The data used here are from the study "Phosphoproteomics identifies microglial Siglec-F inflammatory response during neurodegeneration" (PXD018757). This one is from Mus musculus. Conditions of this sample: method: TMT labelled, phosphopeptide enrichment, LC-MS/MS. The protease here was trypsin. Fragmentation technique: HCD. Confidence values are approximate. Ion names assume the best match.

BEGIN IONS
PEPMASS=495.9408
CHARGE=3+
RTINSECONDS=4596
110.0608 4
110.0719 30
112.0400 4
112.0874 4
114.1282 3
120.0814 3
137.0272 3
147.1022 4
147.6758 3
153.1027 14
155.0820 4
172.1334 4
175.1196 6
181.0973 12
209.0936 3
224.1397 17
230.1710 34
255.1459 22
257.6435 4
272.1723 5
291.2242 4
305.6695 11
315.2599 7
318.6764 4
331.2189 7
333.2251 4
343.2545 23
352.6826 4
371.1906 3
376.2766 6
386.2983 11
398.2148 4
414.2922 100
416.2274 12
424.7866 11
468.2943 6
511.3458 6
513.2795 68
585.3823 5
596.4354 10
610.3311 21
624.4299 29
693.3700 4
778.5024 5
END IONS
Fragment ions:
b2+ 414.29
y5+ 513.28
tag ion 230.17
b4+ 624.43
b1+ 343.25
y2-NH3+ 255.15
y6+ 610.33
y4+ 416.23
y6++ 305.67
a2+ 386.30
a4+ 596.44
a1+ 315.26
b3+ 511.35
y1+ 175.12
b6-H3PO4+ 778.50
y2+ 272.17
y4-H2O+ 398.21
Imm-R-NH3 112.09
y7-H3PO4+ 693.37
internal PG 155.08
Leading candidate: (+229.16)-LAPLAT(+79.97)PPGSPR (firm)
Modified residues: a TMT 6/10/11-plex tag on the N-terminus and phosphorylation on T6; Share of listed intensity explained: 70%; Bonds covered: 9 of 11; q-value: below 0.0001; Protein match: Voltage-gated potassium channel KCNC3 (Kcnc3, Q63959); Organism: Mus musculus; Observed mass: 1484.801 Da; Order taken from the database: A5-T6, G9-S10